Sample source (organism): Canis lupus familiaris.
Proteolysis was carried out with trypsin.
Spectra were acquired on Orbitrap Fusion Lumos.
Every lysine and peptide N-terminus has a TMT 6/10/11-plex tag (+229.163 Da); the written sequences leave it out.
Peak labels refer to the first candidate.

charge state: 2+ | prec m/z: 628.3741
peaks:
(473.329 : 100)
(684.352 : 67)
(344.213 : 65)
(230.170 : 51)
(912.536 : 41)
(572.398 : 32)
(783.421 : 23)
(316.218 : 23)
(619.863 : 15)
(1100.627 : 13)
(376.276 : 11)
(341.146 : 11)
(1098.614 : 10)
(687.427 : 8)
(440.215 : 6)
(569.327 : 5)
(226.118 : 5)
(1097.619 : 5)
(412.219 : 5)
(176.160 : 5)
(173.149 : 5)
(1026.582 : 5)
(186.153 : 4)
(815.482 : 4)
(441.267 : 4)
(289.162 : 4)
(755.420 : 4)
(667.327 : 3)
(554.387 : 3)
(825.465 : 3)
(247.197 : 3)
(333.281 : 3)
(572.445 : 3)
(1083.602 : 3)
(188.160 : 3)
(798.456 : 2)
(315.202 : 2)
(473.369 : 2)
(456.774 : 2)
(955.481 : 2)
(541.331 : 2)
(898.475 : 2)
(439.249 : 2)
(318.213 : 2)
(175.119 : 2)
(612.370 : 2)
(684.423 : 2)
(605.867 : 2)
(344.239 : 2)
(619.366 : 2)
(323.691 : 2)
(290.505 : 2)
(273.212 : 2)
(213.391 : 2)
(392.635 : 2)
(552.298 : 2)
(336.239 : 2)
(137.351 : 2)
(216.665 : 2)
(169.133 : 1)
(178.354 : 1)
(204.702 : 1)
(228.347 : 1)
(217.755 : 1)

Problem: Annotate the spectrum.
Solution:
226.118  int PQ
230.170  tag ion
316.218  a1
341.146  int PQD
344.213  b1
376.276  y1
440.215  int PQDV
441.267  b2
456.774  y6++
473.329  y2
541.331  a3
552.298  b3-NH3
554.387  y3-H2O
569.327  b3
572.398  y3
619.366  parent-H2O++
619.863  parent-NH3++
667.327  b4-NH3
684.352  b4
687.427  y4
783.421  b5
798.456  y5-NH3
815.482  y5
912.536  y6

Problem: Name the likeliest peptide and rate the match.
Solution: NPQDVPK [very strong]

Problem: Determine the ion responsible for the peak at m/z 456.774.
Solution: m/z 456.774 is labelled y6++, which refers to the last 6 residues (PQDVPK), charge 2+.